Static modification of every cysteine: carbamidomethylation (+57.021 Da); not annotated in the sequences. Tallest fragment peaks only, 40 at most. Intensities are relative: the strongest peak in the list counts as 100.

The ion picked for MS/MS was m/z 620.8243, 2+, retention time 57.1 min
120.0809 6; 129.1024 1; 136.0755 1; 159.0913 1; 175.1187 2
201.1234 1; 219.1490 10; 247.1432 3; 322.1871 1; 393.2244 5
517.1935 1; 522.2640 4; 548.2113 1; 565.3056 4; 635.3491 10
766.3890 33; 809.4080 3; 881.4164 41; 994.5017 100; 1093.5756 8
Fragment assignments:
y1 +R 175.1187
y2 +F 322.1871
y3 +A 393.2244
y4 +E 522.2640
y5 +I 635.3491
y6 +M 766.3890
y7 +D 881.4164
y8 +L 994.5017
y9 +V 1093.5756
b2 +FV 247.1432
a2 219.1490
immonium F 120.0809
Putative peptide: FVLDMIEAFR (0.99)
Calculated monoisotopic mass: 1239.6322 Da
Precursor error: +1.5 ppm
Bond coverage: 9 of 9
Source protein: protein-serine/threonine phosphatase (PPAR00522_LOCUS8211, A0A7S0V1I2)
Residues: 229-238
Neutral mass: 1239.634 Da
Residues whose order the peaks leave open: none

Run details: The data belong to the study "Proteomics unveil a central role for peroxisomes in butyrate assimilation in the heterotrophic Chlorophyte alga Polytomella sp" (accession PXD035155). Sample from Polytomella sp. SAG 198.80. Recorded for this sample: strain: SAG 198.80; material: cells; medium: HBP medium with butyrate (1 gC/L); time: exponential growth phase. Proteins were cut into peptides with trypsin. The instrument in this experiment was Q Exactive HF.